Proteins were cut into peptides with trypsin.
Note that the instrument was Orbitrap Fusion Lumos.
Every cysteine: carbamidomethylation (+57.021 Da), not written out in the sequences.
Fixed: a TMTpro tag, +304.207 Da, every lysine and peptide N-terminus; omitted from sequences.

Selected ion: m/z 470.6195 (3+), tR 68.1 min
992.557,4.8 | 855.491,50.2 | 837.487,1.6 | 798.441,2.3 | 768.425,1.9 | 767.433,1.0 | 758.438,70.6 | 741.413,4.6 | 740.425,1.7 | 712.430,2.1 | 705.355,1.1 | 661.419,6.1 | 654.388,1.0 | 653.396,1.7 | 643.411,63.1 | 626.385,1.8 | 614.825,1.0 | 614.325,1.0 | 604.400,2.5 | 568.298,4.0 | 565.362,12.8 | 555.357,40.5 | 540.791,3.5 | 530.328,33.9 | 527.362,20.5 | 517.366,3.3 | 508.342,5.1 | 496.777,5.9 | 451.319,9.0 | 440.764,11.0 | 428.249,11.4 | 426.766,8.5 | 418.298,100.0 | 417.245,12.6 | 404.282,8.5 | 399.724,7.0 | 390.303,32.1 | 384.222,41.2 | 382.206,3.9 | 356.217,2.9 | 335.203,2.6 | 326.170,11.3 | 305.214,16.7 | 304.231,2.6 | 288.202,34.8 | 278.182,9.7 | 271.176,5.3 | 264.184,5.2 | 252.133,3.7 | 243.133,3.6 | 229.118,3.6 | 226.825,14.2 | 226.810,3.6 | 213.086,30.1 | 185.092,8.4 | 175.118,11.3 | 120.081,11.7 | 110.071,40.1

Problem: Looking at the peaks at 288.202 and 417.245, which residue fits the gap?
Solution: Observed difference: 129.043. Matching residue: glutamate (E). Residue mass: 129.043.

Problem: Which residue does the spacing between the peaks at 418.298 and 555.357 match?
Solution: The distance between the peaks is 137.059, which fits the residue mass of histidine (H), 137.059.

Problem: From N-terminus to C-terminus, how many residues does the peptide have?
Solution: Residue count: 9.

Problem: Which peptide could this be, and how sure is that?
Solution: IHPDILELR
Probability correct: 0.99

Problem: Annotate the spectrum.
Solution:
- 110.071: imm H
- 175.118: y1
- 185.092: int. PD-CO
- 213.086: int. PD
- 229.118: int. DI
- 243.133: int. LE
- 271.176: y2-NH3
- 278.182: b2²⁺
- 288.202: y2
- 305.214: intact tag
- 326.170: int. PDI
- 356.217: int. ILE
- 384.222: b4²⁺
- 390.303: a1
- 417.245: y3
- 418.298: b1
- 428.249: y7²⁺
- 440.764: b5²⁺
- 496.777: y8²⁺
- 527.362: a2
- 530.328: y4
- 555.357: b2
- 568.298: int. PDILE
- 626.385: y5-NH3
- 643.411: y5
- 740.425: y6-H2O
- 741.413: y6-NH3
- 758.438: y6
- 767.433: b4
- 837.487: y7-H2O
- 855.491: y7
- 992.557: y8

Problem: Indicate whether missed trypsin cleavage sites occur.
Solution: Zero missed sites.

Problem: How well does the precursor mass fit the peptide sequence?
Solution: Error in ppm: +0.3 (calculated m/z 470.6194).